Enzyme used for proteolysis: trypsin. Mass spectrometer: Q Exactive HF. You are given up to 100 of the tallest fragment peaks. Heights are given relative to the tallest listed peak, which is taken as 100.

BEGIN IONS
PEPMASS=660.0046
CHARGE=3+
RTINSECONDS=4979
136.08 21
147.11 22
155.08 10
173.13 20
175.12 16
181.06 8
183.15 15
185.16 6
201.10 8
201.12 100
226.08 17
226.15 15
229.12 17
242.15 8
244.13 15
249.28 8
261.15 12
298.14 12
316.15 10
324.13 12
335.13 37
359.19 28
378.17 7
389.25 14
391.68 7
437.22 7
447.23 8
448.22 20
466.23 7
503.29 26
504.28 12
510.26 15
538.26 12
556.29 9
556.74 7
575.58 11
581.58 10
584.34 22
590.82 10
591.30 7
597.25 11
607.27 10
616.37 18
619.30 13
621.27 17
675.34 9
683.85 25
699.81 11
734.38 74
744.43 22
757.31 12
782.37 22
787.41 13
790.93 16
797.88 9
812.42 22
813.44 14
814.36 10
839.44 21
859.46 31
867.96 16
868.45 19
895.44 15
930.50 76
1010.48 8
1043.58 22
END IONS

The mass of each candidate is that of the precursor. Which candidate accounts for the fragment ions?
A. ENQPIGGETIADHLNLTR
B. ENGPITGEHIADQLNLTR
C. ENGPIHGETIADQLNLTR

Answer: B
A count of matched b and y ions gives 6 for A, 14 for B and 12 for C.

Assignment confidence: 0.99
Ion assignments:
m/z 175.12: y1
m/z 389.25: y3
m/z 503.29: y4
m/z 616.37: y5
m/z 744.43: y6
m/z 859.46: y7
m/z 930.50: y8
m/z 1043.58: y9
m/z 590.82: y10(2+)
m/z 683.85: y12(2+)
m/z 734.38: y13(2+)
m/z 790.93: y14(2+)
m/z 839.44: y15(2+)
m/z 867.96: y16(2+)
m/z 675.34: y12-17(2+)
m/z 226.08: b2-18
m/z 324.13: internal GEH
m/z 437.22: internal GEHI